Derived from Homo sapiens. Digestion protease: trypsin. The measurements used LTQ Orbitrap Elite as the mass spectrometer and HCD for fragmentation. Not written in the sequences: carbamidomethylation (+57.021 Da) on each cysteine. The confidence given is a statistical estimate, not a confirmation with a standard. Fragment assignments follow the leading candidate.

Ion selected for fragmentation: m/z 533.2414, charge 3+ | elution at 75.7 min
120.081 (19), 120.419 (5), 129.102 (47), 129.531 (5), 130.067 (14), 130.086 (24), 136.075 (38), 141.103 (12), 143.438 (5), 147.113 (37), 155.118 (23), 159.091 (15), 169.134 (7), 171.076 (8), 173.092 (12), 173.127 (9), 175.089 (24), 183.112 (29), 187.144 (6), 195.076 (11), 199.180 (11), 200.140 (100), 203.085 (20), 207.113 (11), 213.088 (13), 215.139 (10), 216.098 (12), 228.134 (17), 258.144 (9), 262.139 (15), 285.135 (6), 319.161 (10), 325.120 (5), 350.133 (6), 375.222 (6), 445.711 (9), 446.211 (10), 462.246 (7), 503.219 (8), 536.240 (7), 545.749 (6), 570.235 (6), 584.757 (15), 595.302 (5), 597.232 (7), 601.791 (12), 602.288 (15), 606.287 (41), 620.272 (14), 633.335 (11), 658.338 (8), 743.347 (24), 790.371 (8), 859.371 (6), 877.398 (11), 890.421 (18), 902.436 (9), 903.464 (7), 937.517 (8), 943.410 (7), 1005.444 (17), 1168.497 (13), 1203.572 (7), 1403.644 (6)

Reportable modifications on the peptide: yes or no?
No, there is none to report.

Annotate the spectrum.
120.081: Imm-F, 129.102: y1-H2O, 130.067: y2-NH3++, 130.086: y1-NH3, 136.075: Imm-Y, 147.113: y1, 159.091: Imm-W, 175.089: int MA-CO, 200.140: a2, 203.085: int MA, 228.134: b2, 258.144: y2-H2O, 285.135: int FH, 350.133: int AYD, 445.711: y7++, 446.211: y7++ isotope, 503.219: y8++, 584.757: y9++, 606.287: y5, 620.272: y10++, 743.347: y6, 890.421: y7, 1005.444: y8, 1168.497: y9

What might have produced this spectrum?
NLMAYDFHGSWEK
Chance of being right: 99%

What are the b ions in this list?
b2.

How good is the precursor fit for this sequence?
Compared with the calculated m/z (533.2416), the error amounts to -0.5 ppm.

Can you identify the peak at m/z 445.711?
m/z 445.711 is assigned as y7++, that is, the last 7 residues (FHGSWEK), charge 2+.